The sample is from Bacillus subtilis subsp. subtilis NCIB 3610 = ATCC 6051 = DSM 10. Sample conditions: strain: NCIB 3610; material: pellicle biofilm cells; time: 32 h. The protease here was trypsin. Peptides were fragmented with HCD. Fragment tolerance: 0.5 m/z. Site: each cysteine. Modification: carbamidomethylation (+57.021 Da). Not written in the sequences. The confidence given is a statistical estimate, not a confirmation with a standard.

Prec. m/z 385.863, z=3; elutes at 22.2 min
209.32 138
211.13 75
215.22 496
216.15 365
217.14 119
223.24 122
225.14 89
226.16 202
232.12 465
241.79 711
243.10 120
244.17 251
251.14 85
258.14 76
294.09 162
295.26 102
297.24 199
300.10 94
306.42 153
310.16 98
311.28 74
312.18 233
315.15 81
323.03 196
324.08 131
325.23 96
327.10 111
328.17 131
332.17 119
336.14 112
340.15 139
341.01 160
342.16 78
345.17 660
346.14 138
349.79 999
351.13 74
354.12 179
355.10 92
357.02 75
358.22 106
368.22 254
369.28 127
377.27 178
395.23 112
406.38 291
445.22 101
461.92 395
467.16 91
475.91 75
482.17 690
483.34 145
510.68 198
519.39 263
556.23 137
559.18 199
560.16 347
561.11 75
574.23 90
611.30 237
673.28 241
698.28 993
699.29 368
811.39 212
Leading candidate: TNEISEHLGR, probability 99%
PTMs: none
Formula: C47H78N16O18
Calculated mass: 1154.5680 Da
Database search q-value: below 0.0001
From protein: Small ribosomal subunit biogenesis GTPase RsgA (rsgA, O34530)
Position in protein: 192-201
Protein's organism: Bacillus subtilis
Neutral mass: 1154.567 Da
Fragment assignments: 232.12 y2; 241.79 y4^2+; 306.42 y5^2+; 327.10 b3-H2O or y3-H2O; 328.17 y3-NH3 or b3-NH3; 345.17 y3 or b3; 349.79 y6^2+; 406.38 y7^2+ or b7^2+; 482.17 y4; 483.34 y4 M+1; 611.30 y5; 698.28 y6; 699.29 y6 M+1; 811.39 y7 or b7